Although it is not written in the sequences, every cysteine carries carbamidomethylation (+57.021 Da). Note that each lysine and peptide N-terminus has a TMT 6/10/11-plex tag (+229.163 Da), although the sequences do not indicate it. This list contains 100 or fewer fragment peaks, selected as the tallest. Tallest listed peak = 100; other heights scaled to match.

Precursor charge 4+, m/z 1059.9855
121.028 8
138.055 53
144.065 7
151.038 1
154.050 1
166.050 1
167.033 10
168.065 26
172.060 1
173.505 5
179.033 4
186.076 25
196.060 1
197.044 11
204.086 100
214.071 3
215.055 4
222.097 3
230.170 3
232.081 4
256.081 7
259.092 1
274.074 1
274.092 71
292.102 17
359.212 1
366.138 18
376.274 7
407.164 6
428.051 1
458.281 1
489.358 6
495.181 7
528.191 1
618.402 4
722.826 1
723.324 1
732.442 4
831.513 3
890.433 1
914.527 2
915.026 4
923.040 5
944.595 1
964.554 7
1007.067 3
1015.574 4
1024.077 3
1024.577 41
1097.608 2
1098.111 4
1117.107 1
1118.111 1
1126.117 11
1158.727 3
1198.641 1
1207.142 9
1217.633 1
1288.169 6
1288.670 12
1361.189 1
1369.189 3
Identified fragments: y1 +K at 376.27, y2 +L at 489.36, y3 +E at 618.40, y4 +N at 732.44, y5 +V at 831.51, y6 +L at 944.60, y8 +TL at 1158.73, b1 +E at 359.21, b2 +V at 458.28, ox HexNAc fragment at 138.06, ox HexNAc fragment at 144.07, ox HexNAc-2H2O at 168.07, ox HexNAc-H2O at 186.08, ox HexNAc at 204.09, ox NeuAc-H2O at 274.09, ox NeuAc at 292.10, ox HexHexNAc at 366.14, ox Hex2HexNAc at 528.19, Y0 2+ at 923.04, Y1 2+ at 1024.58, Y1+Fuc 2+ at 1097.61, Y2 2+ at 1126.12, Y3 2+ at 1207.14, Y4 2+ at 1288.17, Y5 2+ at 1369.19, whole tag at 230.17, Y1+Fuc 2+ iso1 at 1098.11, Y4 2+ iso1 at 1288.67
Best candidate: EVN(HexNAc5Hex4Fuc1NeuAc2)DTLLVNELK
Confidence in the match: strong, 90%
Monoisotopic mass: 4235.9230 Da; Intensity explained: 80%; Bonds covered: 9 of 11; Neutral mass: 4235.913 Da

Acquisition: The specimen is from Homo sapiens. Experimental condition: material: pituitary tumour tissue; clinical group: non-functioning pituitary tumour; extract: TiO2 phosphopeptide enrichment; tmt channels: non-invasive/non-recurrent (126), invasive (127, 129), recurrent (130); fraction: bRPLC fraction 12. Enzymatic digestion was performed using trypsin. Fragmentation by HCD; spectra measured on LTQ Orbitrap.